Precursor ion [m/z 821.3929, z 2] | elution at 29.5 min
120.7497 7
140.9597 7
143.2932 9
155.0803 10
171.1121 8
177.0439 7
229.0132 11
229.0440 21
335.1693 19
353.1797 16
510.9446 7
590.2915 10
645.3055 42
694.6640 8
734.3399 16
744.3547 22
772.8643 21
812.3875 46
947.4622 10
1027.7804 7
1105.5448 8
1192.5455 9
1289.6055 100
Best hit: PGPTPSGTNVGSSGRSPS - 90%
Mass error: -2.5 ppm
Explained intensity: 76%
Protein match: Protein transport protein Sec61 subunit beta (SEC61B, P60468)
Order not fixed by the main ion series: P3-T4, S6-T8, N9-V10, G11-S12, S13-S18
Peaks accounted for:
- 1289.6055: y14
- 812.3875: parent-18^2
- 645.3055: y14^2
- 744.3547: y16^2
- 772.8643: y17^2
- 335.1693: b4-18
- 734.3399: y8
- 353.1797: b4
- 590.2915: y6
- 947.4622: y10
- 155.0803: b2
- 1192.5455: y13

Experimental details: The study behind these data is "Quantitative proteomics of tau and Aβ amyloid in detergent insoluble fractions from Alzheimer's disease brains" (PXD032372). Species sampled: Homo sapiens. 1% sarkosyl extraction of frontal cortex, 100,000g pellet, trypsin or Lys-N digestion, stable isotope labelled standards, label-free LC-MS/MS on Orbitrap. The sample: material: frontal cortex; clinical group: Alzheimer's disease. enzyme=Lys-N. The instrument in this experiment was Orbitrap Eclipse; ions were fragmented by HCD.